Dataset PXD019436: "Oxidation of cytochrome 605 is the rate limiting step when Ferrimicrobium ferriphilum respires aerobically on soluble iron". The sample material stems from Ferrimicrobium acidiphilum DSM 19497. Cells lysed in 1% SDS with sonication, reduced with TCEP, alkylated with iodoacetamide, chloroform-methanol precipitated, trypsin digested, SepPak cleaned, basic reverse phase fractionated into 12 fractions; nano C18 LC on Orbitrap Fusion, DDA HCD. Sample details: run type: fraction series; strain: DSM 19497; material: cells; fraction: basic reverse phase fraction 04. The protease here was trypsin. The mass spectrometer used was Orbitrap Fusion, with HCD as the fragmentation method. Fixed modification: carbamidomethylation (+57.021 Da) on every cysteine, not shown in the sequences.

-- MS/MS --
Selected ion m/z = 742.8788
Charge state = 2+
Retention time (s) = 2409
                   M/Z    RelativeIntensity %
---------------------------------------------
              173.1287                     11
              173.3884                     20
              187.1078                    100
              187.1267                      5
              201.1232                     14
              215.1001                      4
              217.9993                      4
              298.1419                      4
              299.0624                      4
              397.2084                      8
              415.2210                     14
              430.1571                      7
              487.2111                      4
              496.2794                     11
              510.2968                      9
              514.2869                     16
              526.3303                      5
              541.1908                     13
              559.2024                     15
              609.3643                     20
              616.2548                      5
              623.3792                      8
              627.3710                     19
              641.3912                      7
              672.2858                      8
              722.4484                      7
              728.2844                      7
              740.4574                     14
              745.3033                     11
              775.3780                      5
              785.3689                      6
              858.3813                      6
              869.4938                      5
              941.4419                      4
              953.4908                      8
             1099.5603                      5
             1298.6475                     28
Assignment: TVVDVLIEEGNEPA [99%]
Modifications: none
Formula: C64H105N15O25
Monoisotopic mass: 1483.7406 Da
Matched intensity: 70%
Backbone bonds with an ion: 8 of 13
From protein: Thioredoxin (trxA1, A0A0D8FWZ9)
Protein's organism: Ferrimicrobium acidiphilum
Measured neutral mass: 1483.743 Da
Labelled peaks:
ion	m/z
a2	173.1287
y2	187.1078
b2	201.1232
y3-18	298.1419
b4-18	397.2084
b4	415.2210
int EEGN	430.1571
y5	487.2111
b5-18	496.2794
b5	514.2869
b6-18	609.3643
y6	616.2548
b6	627.3710
b7-18	722.4484
y7-17	728.2844
b7	740.4574
y7	745.3033
y8	858.3813
b8	869.4938
b12	1298.6475